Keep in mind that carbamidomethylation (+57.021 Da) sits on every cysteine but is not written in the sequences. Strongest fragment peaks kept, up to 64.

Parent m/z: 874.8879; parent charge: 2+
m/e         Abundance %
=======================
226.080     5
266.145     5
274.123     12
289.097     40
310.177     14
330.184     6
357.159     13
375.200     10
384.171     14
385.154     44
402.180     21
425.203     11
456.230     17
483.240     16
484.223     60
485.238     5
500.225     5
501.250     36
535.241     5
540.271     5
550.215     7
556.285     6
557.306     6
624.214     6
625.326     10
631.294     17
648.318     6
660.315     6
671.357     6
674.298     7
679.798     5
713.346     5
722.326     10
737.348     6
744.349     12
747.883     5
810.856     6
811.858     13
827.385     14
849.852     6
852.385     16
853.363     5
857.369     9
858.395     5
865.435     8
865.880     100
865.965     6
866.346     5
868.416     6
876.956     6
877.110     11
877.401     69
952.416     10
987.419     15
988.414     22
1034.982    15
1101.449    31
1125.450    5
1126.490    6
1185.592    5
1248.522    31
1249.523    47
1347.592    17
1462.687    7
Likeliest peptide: QCIVFNCSDSLDYK (very strong)
Modifications: only the fixed ones
Molecular formula: C74H113N19O26S2
Bonds covered: 10 of 13
Fragment annotation:
  865.880 prec-H2O^2+
  484.223 b4-NH3
  1249.523 y10 isotope
  385.154 b3-NH3
  289.097 b2
  501.250 b4
  1248.522 y10
  1101.449 y9
  402.180 b3
  1347.592 y11
  631.294 b5-NH3
  483.240 b4-H2O
  987.419 y8
  310.177 y2
  384.171 b3-H2O
  827.385 y7
  274.123 int(CI)
  744.349 b6-H2O
  425.203 y3
  625.326 y5
  674.298 y11^2+
  810.856 y13^2+
  648.318 b5

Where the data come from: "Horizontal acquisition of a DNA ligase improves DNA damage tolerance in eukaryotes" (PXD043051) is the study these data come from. This one is from Adineta vaga. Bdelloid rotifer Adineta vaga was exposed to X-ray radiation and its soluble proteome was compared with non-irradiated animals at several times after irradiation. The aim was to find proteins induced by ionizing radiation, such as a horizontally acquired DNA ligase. Experimental condition: material: whole animal soluble protein extract. Cleavage enzyme: trypsin. Data were collected on timsTOF Pro.